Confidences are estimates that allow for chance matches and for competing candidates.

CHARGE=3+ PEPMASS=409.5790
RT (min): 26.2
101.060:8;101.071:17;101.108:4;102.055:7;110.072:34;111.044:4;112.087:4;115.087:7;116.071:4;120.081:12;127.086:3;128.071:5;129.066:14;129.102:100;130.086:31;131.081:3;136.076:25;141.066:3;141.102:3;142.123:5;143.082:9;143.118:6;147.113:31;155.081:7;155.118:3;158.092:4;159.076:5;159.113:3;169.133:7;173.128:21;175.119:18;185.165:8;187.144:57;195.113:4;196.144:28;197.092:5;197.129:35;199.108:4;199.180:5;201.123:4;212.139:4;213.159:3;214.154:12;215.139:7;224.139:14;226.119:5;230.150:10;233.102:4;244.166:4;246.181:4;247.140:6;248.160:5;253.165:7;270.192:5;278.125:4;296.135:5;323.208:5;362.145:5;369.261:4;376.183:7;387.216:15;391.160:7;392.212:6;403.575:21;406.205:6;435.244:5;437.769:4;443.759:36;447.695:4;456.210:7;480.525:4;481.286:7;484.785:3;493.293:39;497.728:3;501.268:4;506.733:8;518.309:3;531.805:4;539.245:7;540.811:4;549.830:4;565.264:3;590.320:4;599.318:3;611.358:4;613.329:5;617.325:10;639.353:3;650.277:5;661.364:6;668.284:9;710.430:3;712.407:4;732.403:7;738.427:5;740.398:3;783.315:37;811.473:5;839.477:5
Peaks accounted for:
  147.113 y1
  248.160 y2
  392.212 y4
  617.325 y6
  387.216 y7^2
  443.759 y8^2
  493.293 y9^2
  549.830 y10^2
  540.811 b10^2
  129.102 y1-H2O
  130.086 y1-NH3
  230.150 y2-H2O
  116.071 y2-NH3^2
  599.318 y6-H2O
  435.244 y8-NH3^2
  224.139 b2-H2O
  323.208 b3-H2O
  437.769 b8-H2O^2
  481.286 b9-H2O^2
  531.805 b10-H2O^2
  101.071 a1
  214.154 a2
  403.575 precursor-H2O^3
  369.261 int(VLR)
  101.108 K immonium
  112.087 R-NH3 immonium
Ranking:
#1 QIVLRPQGSTK: very high
Mods: none | Theoretical neutral mass: 1225.7143 Da | Matched intensity: 40% | Bonds covered: 8 of 10 | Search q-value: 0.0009 | Measured neutral mass: 1225.715 Da | Order taken from the database: P6-Q7, G8-S9

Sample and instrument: Sampled organism(s): Drosophila melanogaster. The protein sample was treated with trypsin for digestion. Peptides were fragmented with HCD and the spectra were recorded on Q Exactive.